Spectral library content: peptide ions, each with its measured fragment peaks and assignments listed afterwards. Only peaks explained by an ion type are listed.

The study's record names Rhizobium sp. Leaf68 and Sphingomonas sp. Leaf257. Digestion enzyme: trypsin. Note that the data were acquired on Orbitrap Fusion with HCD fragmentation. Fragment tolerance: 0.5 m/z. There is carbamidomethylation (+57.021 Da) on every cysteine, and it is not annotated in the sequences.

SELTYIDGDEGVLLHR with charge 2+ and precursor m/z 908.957
136.07/27% immonium Y
175.10/44% y1
189.05/24% a2
217.13/100% b2
312.18/70% y2
330.14/60% b3
403.20/11% a4
413.25/93% b4-H2O
414.25/15% b4-H2O M+1
425.31/48% y3
431.22/56% b4
498.35/16% y9++
538.33/73% y4
539.35/16% y4 M+1
555.93/12% y10++
566.26/12% a5
576.31/88% b5-H2O
577.27/18% b5-H2O M+1
594.31/21% b5
612.37/27% y11++
637.43/14% y5
694.40/63% y6
707.46/17% b6
744.56/50% y13++
801.09/33% y14++
823.48/66% y7
824.65/16% y7 M+1
900.17/31% parent-H2O++
938.51/20% y8
995.56/95% y9
996.66/37% y9 M+1
1110.58/89% y10
1111.56/35% y10 M+1
1223.64/14% y11
1386.63/10% y12
How sure: secure, 99%

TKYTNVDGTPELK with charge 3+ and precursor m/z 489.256
129.08/73% y1-H2O
136.06/28% immonium Y
147.10/14% y1
212.10/7% b2-H2O
230.16/19% b2
260.20/41% y2
371.24/9% y3-H2O or y7-H2O++
393.25/9% b3
476.28/7% b4-H2O
486.29/100% y4
494.25/9% b4
587.39/8% y5
590.33/11% b5-H2O
591.27/29% b5-NH3
592.37/6% b5-NH3 M+1
608.27/30% b5
609.23/10% b5 M+1
644.38/46% y6
645.41/6% y6 M+1
707.47/10% b6
759.36/59% y7
760.39/12% y7 M+1
How sure: secure, 99%

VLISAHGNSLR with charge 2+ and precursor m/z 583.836
157.09/7% y1-H2O
175.12/24% y1
185.17/67% a2
213.11/90% b2
326.27/9% b3
342.31/60% y6++
377.81/27% y7++
413.29/9% b4
421.25/54% y8++
466.30/6% b5-H2O
477.70/87% y9++
484.33/7% b5
528.34/10% y5-H2O
534.40/38% y10++
546.27/60% y5
547.14/13% y5 M+1
574.73/18% parent-H2O++
621.45/6% b6
683.36/69% y6
684.26/27% y6 M+1
754.43/33% y7
755.38/12% y7 M+1
792.54/12% b8
841.47/100% y8
842.41/20% y8 M+1
954.53/58% y9
955.47/15% y9 M+1
How sure: secure, 99%